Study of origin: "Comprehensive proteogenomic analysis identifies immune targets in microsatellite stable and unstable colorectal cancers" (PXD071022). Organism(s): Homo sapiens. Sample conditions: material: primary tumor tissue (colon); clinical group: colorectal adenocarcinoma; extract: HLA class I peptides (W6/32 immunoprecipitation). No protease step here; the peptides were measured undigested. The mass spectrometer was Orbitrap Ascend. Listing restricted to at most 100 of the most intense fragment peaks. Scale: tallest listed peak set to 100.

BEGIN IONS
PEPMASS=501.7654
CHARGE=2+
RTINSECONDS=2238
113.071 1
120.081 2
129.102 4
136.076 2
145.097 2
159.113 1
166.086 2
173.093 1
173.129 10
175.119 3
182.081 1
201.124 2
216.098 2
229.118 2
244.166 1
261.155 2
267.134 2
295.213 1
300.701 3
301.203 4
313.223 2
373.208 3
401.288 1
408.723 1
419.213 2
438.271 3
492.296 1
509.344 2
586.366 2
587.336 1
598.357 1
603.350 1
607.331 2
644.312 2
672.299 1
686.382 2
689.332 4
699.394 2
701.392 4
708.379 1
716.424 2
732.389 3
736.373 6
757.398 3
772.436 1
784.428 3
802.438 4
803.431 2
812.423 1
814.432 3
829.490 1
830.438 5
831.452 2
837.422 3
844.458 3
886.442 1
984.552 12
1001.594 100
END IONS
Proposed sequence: ATEDGQLLR
Est. probability: 90%
Other candidates: none
Mods: none | Precursor error: +2.1 ppm | Backbone bonds with an ion: 5 of 8 | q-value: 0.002 | Protein match: Talin-1 (TLN1, Q9Y490) | Taxon: Homo sapiens | Precursor neutral mass: 1001.516 Da | Order not shown by the fragments: A1-T2, G5-Q6
Annotation: 145.10: a(2) | 173.09: b(2) | 175.12: y(1) | 401.29: y(3) | 586.37: y(5) | 701.39: y(6) | 812.42: y(7)-H2O | 830.44: y(7)